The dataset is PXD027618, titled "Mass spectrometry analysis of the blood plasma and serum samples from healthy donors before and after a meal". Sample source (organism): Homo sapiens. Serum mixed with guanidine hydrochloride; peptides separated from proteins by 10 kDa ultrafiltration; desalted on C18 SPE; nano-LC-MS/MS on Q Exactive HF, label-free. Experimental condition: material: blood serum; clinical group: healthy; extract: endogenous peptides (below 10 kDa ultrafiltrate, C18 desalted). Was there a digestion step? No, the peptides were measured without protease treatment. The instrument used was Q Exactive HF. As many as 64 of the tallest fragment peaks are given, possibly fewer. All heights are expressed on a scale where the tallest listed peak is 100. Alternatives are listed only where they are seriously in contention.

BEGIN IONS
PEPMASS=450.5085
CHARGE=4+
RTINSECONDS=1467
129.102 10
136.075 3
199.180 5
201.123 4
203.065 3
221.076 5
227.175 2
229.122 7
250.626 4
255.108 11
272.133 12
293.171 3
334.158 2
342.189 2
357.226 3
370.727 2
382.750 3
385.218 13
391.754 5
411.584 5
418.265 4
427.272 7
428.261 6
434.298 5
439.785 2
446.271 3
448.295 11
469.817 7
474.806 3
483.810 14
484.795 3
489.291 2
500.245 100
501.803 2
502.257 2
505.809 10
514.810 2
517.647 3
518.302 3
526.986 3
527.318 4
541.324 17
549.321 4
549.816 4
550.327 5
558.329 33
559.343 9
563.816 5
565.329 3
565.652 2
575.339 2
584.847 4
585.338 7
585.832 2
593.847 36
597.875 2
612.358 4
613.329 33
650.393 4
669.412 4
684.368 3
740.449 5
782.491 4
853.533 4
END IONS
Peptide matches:
1. DRIDIANARAKKLIDS - 0.99
Elemental formula: C76H135N25O25; Calculated mass: 1798.0061 Da; Precursor mass error: -0.7 ppm; From protein: Synaptosomal-associated protein 23 (SNAP23, O00161); Stretches of unproven order: D1-R2, N7-K11, K12-L13
Annotated peaks: 500.245 b4, 593.847 y11^2, 613.329 b5, 558.329 y10^2, 385.218 b3, 272.133 b2, 255.108 b2-NH3, 585.338 y11-NH3^2, 221.076 y2, 199.180 internal LI-CO, 549.816 y10-NH3^2, 549.321 y10-H2O^2, 250.626 b4^2, 584.847 y11-H2O^2, 650.393 y12^2, 527.318 b14^3 13C, 684.368 b6, 203.065 y2-H2O, 565.329 b15^3, 357.226 a3, 526.986 b14^3, 575.339 y5, 342.189 internal NAR, 334.158 y3, 489.291 b13^3, 227.175 internal LI